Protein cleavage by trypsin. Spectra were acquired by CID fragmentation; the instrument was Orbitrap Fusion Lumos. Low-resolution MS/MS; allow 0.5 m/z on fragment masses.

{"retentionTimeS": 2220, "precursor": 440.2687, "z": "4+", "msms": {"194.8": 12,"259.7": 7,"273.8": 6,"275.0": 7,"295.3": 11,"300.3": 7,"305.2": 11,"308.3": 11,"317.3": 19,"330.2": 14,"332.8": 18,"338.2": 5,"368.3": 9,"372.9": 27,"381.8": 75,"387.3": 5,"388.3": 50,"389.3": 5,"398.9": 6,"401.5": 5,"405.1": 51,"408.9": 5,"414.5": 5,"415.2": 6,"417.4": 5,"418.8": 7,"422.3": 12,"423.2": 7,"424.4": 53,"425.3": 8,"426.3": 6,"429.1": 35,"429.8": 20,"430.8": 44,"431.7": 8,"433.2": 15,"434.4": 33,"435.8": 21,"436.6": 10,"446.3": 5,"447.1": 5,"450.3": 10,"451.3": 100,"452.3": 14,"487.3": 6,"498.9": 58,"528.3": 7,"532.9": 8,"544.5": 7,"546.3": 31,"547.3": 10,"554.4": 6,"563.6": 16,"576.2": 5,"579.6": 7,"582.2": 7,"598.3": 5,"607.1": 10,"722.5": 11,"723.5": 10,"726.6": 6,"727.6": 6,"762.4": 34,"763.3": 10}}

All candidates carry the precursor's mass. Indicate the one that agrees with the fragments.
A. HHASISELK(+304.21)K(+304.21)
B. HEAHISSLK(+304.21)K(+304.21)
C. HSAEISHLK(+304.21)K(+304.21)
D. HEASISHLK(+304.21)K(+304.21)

A, which is HHASISELK(+304.21)K(+304.21). The b and y ions that match come to 15 for A, 9 for B, 8 for C and 9 for D.

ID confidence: firm, 99%
Assignments: 451.3 y1, 498.9 y3^2, 563.6 y4^2, 607.1 y5^2, 405.1 y5^3, 275.0 b2, 433.2 b4, 546.3 b5, 273.8 b5^2, 317.3 b6^2, 762.4 b7, 381.8 b7^2, 415.2 b4-H2O, 308.3 b6-H2O^2, 372.9 b7-H2O^2, 452.3 y1 13C, 547.3 b5 13C, 763.3 b7 13C